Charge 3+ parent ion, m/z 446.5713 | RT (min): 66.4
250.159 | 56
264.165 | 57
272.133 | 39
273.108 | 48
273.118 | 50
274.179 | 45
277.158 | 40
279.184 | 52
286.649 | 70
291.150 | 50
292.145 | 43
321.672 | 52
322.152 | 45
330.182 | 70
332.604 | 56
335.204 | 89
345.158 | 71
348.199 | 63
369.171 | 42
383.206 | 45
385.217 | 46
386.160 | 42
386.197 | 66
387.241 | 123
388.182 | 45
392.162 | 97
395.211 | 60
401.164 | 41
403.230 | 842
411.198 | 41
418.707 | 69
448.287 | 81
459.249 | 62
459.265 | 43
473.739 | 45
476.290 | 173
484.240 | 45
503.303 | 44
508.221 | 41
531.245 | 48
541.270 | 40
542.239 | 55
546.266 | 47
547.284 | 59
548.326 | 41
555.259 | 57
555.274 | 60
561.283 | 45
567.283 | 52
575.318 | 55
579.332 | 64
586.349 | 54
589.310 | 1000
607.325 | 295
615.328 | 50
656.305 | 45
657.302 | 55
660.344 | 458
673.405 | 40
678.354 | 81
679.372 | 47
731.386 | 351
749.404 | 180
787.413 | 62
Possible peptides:
  KYLAMAAWLDR (prob. 0.99)
PTMs: none; Theoretical neutral mass: 1336.6962 Da; Backbone bonds with an ion: 5 of 10; From protein: Ferritin (SAMN05444388_109126, A0A1M5S586); Taxon: Flavobacterium johnsoniae; Specificity: one end was not made by the enzyme; Order taken from the database: K1-A4, L9-R11
Annotation: y3+ (403.230), y4+ (589.310), y5+ (660.344), y6+ (731.386), b4+ (476.290), b5+ (607.325), b6+ (678.354), b7+ (749.404), y2-H2O+ (272.133), y2-NH3+ (273.118), y3-H2O+ (385.217), y3-NH3+ (386.197), y4-NH3++ (286.649), y5-H2O++ (321.672), b3-H2O+ (387.241), b4-NH3+ (459.265), a5+ (579.332), internal-AMAA (345.158)

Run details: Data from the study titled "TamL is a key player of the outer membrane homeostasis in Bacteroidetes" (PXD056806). The biological source of the sample is Flavobacterium johnsoniae. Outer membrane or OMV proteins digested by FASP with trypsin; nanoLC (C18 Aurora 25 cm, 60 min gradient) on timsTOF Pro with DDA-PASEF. The sample: medium: CYE medium. The protease used was trypsin. The spectra were recorded on timsTOF Pro.